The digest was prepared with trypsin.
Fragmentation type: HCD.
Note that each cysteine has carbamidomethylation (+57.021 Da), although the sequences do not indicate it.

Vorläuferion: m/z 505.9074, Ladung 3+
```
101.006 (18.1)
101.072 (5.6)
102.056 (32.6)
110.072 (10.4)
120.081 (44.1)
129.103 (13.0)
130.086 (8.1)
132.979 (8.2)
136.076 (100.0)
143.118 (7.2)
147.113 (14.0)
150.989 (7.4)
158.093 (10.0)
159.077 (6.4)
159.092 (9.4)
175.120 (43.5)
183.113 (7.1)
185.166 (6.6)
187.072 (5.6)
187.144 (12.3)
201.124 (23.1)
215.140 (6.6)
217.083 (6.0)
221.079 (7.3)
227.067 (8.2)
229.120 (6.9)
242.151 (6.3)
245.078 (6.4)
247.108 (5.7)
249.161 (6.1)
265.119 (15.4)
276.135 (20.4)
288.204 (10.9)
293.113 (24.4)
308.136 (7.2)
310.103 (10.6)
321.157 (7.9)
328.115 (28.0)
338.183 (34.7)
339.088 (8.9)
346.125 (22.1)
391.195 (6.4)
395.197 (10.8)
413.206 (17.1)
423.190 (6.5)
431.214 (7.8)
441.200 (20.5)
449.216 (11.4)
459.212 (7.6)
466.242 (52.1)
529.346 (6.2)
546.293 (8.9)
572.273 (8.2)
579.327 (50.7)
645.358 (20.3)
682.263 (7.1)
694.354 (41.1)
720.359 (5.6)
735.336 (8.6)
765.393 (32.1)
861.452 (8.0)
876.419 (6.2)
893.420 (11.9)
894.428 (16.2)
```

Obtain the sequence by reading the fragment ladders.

The 3+ precursor at m/z 505.9074 corresponds to a neutral mass of 1514.700 Da.

Beginning at water plus a proton (19.018), read the y ions from the C-terminus:
y1 175.120: +156.102 = R
y2 338.183: +163.063 = Y
y3 466.242: +128.059 = Q
y4 579.327: +113.085 = L/I
y5 694.354: +115.027 = D
y6 765.393: +71.039 = A
y7 894.428: +129.035 = E
Going from the last y ion to the whole peptide (MH+): 621.28 = a gap, not read here

Take a proton (1.007) as the start and read the b series from the N-terminus:
b2 245.078: +244.071 = a gap, perhaps D + E, or M(+15.99) + P
b3 346.125: +101.047 = T
b4 459.212: +113.087 = L/I

b 459.212 plus y 894.428 differs from the neutral mass plus two protons by 163.07 = Y

So far the sequence reads {244.071}TLYEADLQYR, with masses in place of the unread parts. Leu and Ile weigh the same, so both are written L.

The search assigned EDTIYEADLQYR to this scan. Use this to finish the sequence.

244.071: ED, 244.070 by calculation
The peptide's calculated mass is 1514.689 Da.

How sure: 0.99
Labelled peaks: 175.120 = y1, 338.183 = y2, 466.242 = y3, 579.327 = y4, 694.354 = y5, 765.393 = y6, 894.428 = y7, 245.078 = b2, 346.125 = b3, 459.212 = b4, 158.093 = y1-NH3, 321.157 = y2-NH3, 449.216 = y3-NH3, 876.419 = y7-H2O, 227.067 = b2-H2O, 328.115 = b3-H2O, 441.200 = b4-H2O, 102.056 = a1, 217.083 = a2, 431.214 = a4, 159.077 = AD-CO internal, 187.072 = AD internal, 187.144 = TI-CO internal, 201.124 = DL-CO internal, 215.140 = TI internal, 229.120 = DL internal, 242.151 = LQ internal, 265.119 = YE-CO internal, 293.113 = YE internal, 101.072 = Imm-Q, 136.076 = Imm-Y